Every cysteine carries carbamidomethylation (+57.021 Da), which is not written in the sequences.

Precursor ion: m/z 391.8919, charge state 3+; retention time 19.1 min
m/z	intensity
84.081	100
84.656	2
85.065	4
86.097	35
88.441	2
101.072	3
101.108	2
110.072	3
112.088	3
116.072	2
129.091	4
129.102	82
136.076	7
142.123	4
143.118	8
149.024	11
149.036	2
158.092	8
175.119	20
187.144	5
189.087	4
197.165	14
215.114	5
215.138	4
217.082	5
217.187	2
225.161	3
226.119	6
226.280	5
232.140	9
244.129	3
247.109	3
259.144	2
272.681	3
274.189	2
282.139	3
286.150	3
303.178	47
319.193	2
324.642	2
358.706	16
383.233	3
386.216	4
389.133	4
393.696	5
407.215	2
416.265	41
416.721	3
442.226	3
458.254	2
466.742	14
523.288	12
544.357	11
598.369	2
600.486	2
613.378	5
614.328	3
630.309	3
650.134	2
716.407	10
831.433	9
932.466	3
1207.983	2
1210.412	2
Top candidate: KITDGDKLAGR, probability 0.99
Chemical formula: C49H88N16O17 | Precursor error: +2.2 ppm | Bond coverage: 9 of 10 | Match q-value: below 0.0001 | Protein match: DNA-directed RNA polymerase subunit beta (rpoB, A0ABY6IC83) | Protein positions: 864-874 | Taxon: Streptomyces peucetius | Precursor neutral mass: 1172.654 Da
Ion assignments: 84.08 [immonium K-NH3]; 86.10 [immonium L/I]; 101.11 [a1]; 112.09 [immonium R-NH3]; 158.09 [y1-NH3]; 175.12 [y1]; 187.14 [internal IT-CO]; 189.09 [internal TD-CO]; 215.11 [y2-NH3]; 215.14 [internal IT]; 217.08 [internal TD]; 225.16 [b2-NH3]; 232.14 [y2]; 244.13 [internal DK]; 272.68 [y5^2]; 286.15 [y3-NH3]; 303.18 [y3]; 358.71 [y7^2]; 386.22 [parent-NH3^3]; 389.13 [internal TDGD]; 407.22 [y8-H2O^2]; 416.27 [y4]; 458.25 [b4]; 466.74 [y9^2]; 523.29 [y10^2]; 544.36 [y5]; 630.31 [b6]; 716.41 [y7]; 831.43 [y8]; 932.47 [y9]

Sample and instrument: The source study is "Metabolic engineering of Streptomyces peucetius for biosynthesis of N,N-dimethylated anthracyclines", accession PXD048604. The specimen is from Streptomyces peucetius subsp. caesius. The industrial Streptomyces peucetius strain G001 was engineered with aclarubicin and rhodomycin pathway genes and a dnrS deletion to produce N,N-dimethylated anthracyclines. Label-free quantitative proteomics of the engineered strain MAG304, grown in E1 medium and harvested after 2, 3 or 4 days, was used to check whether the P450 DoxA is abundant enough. Protein digestion was performed with trypsin. The measurements used Q Exactive HF as the mass spectrometer and HCD for fragmentation.